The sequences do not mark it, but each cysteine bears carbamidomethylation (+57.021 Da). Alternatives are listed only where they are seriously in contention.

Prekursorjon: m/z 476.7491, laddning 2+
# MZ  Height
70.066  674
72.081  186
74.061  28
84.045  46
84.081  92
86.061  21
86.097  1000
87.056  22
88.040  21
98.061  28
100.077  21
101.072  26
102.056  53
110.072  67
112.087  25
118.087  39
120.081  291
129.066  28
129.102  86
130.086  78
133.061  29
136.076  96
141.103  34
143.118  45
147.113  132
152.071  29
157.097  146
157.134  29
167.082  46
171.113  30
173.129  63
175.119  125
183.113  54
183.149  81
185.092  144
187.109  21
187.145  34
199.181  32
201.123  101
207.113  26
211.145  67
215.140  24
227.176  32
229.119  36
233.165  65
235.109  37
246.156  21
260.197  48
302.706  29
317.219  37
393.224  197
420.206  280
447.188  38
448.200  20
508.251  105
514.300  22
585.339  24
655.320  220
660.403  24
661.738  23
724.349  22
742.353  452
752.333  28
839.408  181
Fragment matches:
- 86.097: Imm-L/I
- 70.066: Imm-P
- 742.353: y6
- 120.081: Imm-F
- 420.206: y7++
- 655.320: y5
- 393.224: y3
- 839.408: y7
- 157.097: int PS-CO
- 185.092: int PS
- 175.119: y1
- 508.251: y4
- 183.149: a2
- 211.145: b2
- 167.082: int PS-H2O
- 447.188: int PSFD
- 235.109: int SF
- 207.113: int SF-CO
- 112.087: Imm-R-NH3
- 246.156: y2
- 88.040: Imm-D
Peptide: IPSFDFAR
Est. probability: 0.99
Modified residues: none; Elemental formula: C45H65N11O12; Error: +2.3 ppm; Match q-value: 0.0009; From protein: LRRCT domain-containing protein (lron-8, Q9N5D7); Protein's organism: Caenorhabditis elegans; Measured neutral mass: 951.484 Da; Residues the ladder does not order: none

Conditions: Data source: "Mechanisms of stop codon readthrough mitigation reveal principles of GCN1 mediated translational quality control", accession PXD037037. Species in the dataset: Caenorhabditis elegans and Homo sapiens. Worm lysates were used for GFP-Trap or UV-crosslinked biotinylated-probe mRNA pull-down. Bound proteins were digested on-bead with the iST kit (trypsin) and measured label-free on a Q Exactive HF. Digested with trypsin. Fragment spectra were generated by HCD and measured on Q Exactive HF.